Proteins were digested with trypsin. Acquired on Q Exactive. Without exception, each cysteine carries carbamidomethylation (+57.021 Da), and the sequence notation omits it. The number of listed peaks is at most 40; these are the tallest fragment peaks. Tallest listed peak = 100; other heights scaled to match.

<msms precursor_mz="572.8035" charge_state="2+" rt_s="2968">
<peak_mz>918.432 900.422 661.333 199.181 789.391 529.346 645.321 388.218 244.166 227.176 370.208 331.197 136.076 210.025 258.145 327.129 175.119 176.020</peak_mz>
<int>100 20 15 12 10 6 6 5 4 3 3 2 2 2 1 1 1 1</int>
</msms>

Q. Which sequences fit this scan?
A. IIEQSWGSPK (confidence 99%)

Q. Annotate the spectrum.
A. {"199.18": "a2", "227.18": "b2", "244.17": "y2", "331.20": "y3", "370.21": "y4-H2O", "388.22": "y4", "661.33": "y6", "789.39": "y7", "900.42": "y8-H2O", "918.43": "y8"}